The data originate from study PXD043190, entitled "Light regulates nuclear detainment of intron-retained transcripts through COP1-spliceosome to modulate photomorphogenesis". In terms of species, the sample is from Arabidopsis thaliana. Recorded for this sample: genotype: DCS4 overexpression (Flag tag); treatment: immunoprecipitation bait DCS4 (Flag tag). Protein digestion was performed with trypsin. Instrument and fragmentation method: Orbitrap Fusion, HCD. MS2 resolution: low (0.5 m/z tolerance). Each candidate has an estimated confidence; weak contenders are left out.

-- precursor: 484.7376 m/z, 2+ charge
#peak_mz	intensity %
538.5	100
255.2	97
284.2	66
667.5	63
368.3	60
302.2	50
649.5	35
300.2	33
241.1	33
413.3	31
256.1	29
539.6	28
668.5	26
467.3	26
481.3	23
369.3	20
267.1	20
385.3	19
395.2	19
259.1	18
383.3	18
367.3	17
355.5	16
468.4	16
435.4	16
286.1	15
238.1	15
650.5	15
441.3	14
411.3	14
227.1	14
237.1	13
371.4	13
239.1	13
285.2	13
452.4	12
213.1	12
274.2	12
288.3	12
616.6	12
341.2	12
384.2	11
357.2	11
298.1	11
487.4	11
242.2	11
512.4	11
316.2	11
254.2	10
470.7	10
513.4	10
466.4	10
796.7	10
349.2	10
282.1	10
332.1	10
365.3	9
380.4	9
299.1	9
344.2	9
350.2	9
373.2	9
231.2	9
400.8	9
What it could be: {"DGEEGLLVH": 0.99}
Error: -0.4 ppm
Intensity explained: 42%
Cleavages seen: 5 of 8
Specificity: one end was not made by the enzyme
Ions assigned:
mz,ion
538.5,y(5)
255.2,y(2)
284.2,b(3)-H2O
667.5,y(6)
368.3,y(3)
302.2,b(3)
241.1,y(4)++
539.6,y(5) isotope
668.5,y(6) isotope
369.3,y(3) isotope
274.2,a(3)